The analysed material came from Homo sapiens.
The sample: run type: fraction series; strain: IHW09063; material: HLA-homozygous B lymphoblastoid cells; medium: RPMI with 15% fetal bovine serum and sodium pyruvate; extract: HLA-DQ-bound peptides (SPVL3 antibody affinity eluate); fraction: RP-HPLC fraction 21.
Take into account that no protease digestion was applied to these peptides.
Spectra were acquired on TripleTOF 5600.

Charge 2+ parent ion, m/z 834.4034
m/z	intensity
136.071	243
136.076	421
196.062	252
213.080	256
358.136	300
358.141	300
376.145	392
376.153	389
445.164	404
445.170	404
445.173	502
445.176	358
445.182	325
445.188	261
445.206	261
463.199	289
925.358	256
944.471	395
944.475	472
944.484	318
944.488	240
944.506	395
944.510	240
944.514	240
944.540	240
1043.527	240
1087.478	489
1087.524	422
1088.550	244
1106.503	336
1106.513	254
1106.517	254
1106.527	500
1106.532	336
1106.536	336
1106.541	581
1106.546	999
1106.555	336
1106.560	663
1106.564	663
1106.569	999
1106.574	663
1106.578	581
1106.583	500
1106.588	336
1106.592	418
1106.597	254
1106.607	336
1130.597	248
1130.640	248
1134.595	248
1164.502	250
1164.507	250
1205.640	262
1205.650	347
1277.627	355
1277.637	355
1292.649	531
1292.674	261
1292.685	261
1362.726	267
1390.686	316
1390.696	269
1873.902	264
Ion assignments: 136.076 immonium Y, 213.080 b2, 358.141 b3-H2O, 376.153 b3, 445.173 b4-H2O, 463.199 b4, 1088.550 y10-H2O, 1106.546 y10, 1164.507 b10, 1205.640 y11, 1277.627 b11, 1292.649 y12, 1390.696 b12
Rank 1: DPYSVPARDYLIDGS
Chance of being right: 99%
Other possibilities: -
Modifications: none; Theoretical neutral mass: 1666.7839 Da; Precursor mass error: +5.0 ppm; Cleavages seen: 7 of 14; Protein's organism: Homo sapiens; Measured neutral mass: 1666.792 Da; Order not shown by the fragments: D1-P2, P6-Y10, D13-S15